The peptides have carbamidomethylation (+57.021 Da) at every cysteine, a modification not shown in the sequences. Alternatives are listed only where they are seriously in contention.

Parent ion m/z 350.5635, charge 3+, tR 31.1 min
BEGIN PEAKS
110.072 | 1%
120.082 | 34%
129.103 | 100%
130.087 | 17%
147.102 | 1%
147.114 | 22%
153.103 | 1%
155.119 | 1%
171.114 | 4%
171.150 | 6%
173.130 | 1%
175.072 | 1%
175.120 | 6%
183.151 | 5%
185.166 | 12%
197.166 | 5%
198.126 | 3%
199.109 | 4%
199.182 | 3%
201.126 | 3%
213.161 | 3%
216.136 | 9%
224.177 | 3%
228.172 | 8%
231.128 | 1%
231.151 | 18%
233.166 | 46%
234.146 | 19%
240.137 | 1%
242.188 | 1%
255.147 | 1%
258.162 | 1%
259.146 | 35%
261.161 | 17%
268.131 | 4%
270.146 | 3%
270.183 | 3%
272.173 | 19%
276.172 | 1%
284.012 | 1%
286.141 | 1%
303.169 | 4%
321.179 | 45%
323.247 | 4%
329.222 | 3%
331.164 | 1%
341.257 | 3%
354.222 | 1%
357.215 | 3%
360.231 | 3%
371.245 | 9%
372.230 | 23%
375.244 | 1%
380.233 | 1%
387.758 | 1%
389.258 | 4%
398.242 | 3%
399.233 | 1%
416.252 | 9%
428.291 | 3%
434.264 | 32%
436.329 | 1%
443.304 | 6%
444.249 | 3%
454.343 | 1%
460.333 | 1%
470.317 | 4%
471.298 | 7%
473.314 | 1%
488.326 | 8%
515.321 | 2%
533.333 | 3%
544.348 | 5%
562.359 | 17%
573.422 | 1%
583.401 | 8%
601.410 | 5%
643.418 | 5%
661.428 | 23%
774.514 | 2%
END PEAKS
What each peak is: 147.114 y1 +K | 234.146 y2 +S | 321.179 y3 +S | 434.264 y4 +L | 562.359 y5 +K | 661.428 y6 +V | 774.514 y7 +I | 387.758 y7^2+ | 276.172 b2 +KF | 389.258 b3 +I | 488.326 b4 +V | 129.103 y1-H2O | 130.087 y1-NH3 | 216.136 y2-H2O | 303.169 y3-H2O | 416.252 y4-H2O | 544.348 y5-H2O | 643.418 y6-H2O | 258.162 b2-H2O | 259.146 b2-NH3 | 371.245 b3-H2O | 372.230 b3-NH3 | 470.317 b4-H2O | 471.298 b4-NH3 | 460.333 a4 | 173.130 internal-LS-CO | 175.072 internal-SS | 185.166 internal-IV-CO | 201.126 internal-LS | 213.161 internal-IV | 228.172 internal-VK | 233.166 internal-FI-CO | 242.188 internal-KL | 261.161 internal-FI | 329.222 internal-KLS | 341.257 internal-IVK | 360.231 internal-FIV | 428.291 internal-VKLS | 454.343 internal-IVKL | 120.082 immonium F
Proposed peptides: {"KFIVKLSSK": 0.99}
Chemical formula: C50H88N12O12 | Theoretical neutral mass: 1048.6645 Da | Share of listed intensity explained: 79% | Protein: Protein-glutamine gamma-glutamyltransferase 4 (TGM4, P49221) | Organism: Homo sapiens | Order not fixed by the main ion series: K1-F2

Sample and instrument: Material from Homo sapiens was analysed. The peptides result from digestion with trypsin. The method of fragmentation was HCD.